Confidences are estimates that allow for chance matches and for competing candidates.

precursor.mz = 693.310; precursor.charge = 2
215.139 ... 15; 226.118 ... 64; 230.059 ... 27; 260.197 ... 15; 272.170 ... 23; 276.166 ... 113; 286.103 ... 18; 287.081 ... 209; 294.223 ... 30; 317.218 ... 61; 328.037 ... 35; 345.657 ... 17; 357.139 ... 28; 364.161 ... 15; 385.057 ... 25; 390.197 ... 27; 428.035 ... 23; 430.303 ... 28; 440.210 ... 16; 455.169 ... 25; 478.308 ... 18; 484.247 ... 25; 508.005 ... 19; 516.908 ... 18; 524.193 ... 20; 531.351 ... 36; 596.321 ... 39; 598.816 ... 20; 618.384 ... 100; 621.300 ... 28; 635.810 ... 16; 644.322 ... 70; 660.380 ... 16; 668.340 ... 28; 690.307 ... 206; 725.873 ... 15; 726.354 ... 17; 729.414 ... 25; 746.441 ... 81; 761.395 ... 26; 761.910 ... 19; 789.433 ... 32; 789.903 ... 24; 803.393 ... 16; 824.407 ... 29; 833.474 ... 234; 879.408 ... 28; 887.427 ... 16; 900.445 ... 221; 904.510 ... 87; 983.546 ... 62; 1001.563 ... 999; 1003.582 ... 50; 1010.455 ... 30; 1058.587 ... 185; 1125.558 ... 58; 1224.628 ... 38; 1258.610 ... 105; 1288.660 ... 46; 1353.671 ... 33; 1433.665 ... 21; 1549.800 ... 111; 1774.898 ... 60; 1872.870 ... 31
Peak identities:
215.139,int(TL)
226.118,int(GPA)
230.059,b2-H3PO4+
260.197,y2+
287.081,b3-H3PO4+
317.218,y3+
328.037,b2+
385.057,b3+
430.303,y4+
455.169,b5-H3PO4+
531.351,y5+
618.384,y6+
644.322,p-H3PO4++
729.414,y7-NH3+
746.441,y7+
833.474,y8+
904.510,y9+
983.546,y10-H2O+
1001.563,y10+
1058.587,y11+
Candidates:
* S(ph)C(cam)GPASQSTLGLK 0.99
Calculated mass: 1384.6058 Da
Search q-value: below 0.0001
Source protein: Nucleolar and spindle-associated protein 1 (NUSAP1, Q9BXS6)
Residues: 255-267
Order taken from the database: S1-C2, L12-K13

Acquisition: The sample material stems from Homo sapiens. For digestion, trypsin was used. Source instrument: Q Exactive HF-X. Processing: isotope clusters collapsed and converted to charge 1; other peaks left as measured.